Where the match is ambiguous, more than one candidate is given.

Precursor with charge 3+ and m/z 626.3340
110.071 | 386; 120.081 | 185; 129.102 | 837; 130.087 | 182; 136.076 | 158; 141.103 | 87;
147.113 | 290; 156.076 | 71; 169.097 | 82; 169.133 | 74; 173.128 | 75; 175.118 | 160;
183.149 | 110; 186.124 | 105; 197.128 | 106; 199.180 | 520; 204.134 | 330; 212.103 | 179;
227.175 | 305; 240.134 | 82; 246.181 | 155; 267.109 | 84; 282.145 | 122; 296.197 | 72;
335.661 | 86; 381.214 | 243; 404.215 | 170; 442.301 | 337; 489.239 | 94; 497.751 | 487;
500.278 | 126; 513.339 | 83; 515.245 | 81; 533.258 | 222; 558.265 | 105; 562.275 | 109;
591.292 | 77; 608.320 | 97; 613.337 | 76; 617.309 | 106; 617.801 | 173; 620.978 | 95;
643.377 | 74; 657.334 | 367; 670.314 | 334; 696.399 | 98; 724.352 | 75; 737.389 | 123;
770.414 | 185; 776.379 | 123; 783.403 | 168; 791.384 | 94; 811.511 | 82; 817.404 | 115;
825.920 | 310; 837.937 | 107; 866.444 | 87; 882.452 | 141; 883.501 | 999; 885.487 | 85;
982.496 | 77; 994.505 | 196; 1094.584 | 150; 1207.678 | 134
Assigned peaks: [(147.113, "y1"), (204.134, "y2"), (404.215, "y4"), (533.258, "y5"), (670.314, "y6"), (335.661, "y6^2"), (783.403, "y7"), (994.505, "y9"), (497.751, "y9^2"), (776.379, "y14^2"), (825.920, "y15^2"), (882.452, "y16^2"), (227.175, "b2"), (883.501, "b8"), (1094.584, "b10"), (1207.678, "b11"), (737.389, "b13^2"), (129.102, "y1-H2O"), (130.087, "y1-NH3"), (186.124, "y2-H2O"), (515.245, "y5-H2O"), (489.239, "y9-NH3^2"), (724.352, "y13-NH3^2"), (817.404, "y15-NH3^2"), (199.180, "a2"), (212.103, "internal-PN"), (267.109, "internal-HE"), (591.292, "internal-PNLHE"), (110.071, "imm. H")]
Peptide candidates:
  LLVSRQADPNLHEAEGK 0.99
Modifications: none
Formula: C80H133N25O27
Calculated mass: 1875.9803 Da
Backbone bonds with an ion: 10 of 16

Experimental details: Conditions of this sample: run type: standard. The fragments were produced by HCD. No biological sample was used; the peptides were synthesised.